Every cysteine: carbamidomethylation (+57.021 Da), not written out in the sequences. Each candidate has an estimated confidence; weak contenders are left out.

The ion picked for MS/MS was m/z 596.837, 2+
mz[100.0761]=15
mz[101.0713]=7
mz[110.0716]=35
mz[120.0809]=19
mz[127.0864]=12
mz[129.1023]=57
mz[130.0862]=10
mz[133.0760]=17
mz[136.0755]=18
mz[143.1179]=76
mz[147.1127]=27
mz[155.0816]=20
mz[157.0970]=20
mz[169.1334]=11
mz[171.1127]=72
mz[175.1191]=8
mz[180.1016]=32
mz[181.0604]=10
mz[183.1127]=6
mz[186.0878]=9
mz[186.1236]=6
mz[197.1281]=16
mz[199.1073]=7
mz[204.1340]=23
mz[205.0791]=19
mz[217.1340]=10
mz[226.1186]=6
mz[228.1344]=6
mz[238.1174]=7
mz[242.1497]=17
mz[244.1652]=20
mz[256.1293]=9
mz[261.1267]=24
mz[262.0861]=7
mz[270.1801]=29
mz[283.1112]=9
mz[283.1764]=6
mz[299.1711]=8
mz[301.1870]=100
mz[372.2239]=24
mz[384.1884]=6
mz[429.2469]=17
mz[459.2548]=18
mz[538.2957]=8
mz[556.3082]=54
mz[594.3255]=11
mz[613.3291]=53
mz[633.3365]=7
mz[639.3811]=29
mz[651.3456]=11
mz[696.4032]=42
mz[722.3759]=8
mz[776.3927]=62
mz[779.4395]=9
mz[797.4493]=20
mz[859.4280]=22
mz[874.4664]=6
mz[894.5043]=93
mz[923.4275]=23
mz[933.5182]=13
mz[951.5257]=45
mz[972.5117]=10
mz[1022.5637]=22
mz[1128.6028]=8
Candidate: GLAGPTGPLGAPGK - very high, 99%
PTMs: none
Elemental formula: C53H89N15O16
Calculated monoisotopic mass: 1191.6612 Da
Backbone bonds with an ion: 12 of 13
Protein match: Collagen, type I, alpha 1b precursor (col1a1b, Q6PEI9)
Protein positions: 586-599
Observed mass: 1191.659 Da
Identified fragments: int GP-CO = 127.0864 | y1-H2O = 129.1023 | y1-NH3 = 130.0862 | a2 = 143.1179 | y1 = 147.1127 | int GP = 155.0816 | b2 = 171.1127 | y2-H2O = 186.1236 | int PT = 199.1073 | y2 = 204.1340 | int AGP = 226.1186 | int GPT-H2O = 238.1174 | b3 = 242.1497 | int GPT = 256.1293 | y3-H2O = 283.1764 | b4 = 299.1711 | y3 = 301.1870 | y4 = 372.2239 | y5 = 429.2469 | b8-H2O = 633.3365 | y7 = 639.3811 | b8 = 651.3456 | y8 = 696.4032 | y9-H2O = 779.4395 | y9 = 797.4493 | y10 = 894.5043 | y11-H2O = 933.5182 | y11 = 951.5257 | y12 = 1022.5637

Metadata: Biological source: Danio rerio. The sample: material: larval heads. The protease here was trypsin. The instrument was Q Exactive. Fragments with a clear isotope pattern were recalculated as singly charged ions.